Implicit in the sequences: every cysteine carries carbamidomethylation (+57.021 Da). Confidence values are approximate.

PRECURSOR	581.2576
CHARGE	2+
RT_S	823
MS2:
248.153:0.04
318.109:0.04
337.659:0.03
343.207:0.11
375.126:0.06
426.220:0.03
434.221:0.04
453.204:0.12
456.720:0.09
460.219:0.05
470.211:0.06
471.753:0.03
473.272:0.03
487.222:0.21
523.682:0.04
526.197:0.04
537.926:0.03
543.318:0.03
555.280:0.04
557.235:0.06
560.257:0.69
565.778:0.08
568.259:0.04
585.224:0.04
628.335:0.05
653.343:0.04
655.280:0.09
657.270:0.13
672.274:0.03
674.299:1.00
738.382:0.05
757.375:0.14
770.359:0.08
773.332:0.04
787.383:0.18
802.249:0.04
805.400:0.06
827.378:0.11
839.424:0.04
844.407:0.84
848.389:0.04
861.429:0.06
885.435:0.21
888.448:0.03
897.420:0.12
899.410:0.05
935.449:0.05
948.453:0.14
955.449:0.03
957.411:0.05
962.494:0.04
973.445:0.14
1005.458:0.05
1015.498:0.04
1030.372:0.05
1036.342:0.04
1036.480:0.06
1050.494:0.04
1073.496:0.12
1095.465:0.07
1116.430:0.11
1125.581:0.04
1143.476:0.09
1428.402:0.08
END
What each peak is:
674.299: y6
844.407: y8
560.257: y5
487.222: y9(2+)
787.383: y7
973.445: y9
657.270: y6-NH3
343.207: y3
827.378: y8-NH3
770.359: y7-NH3
375.126: b4
585.224: b6-NH3
318.109: b3
Possible sequences: {"GMEGLNGCAPR": "99%"}
Molecular formula: C45H76N16O16S2 | Matched intensity: 54% | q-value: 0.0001 | Organism: Periconia digitata | Precursor neutral mass: 1160.501 Da

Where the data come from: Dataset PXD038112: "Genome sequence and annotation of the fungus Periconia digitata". The specimen is from Periconia digitata. Experimental condition: strain: Y3 (CNCM I-4278); material: mycelium. Peptides were produced with trypsin as the protease. MS instrument: timsTOF Pro.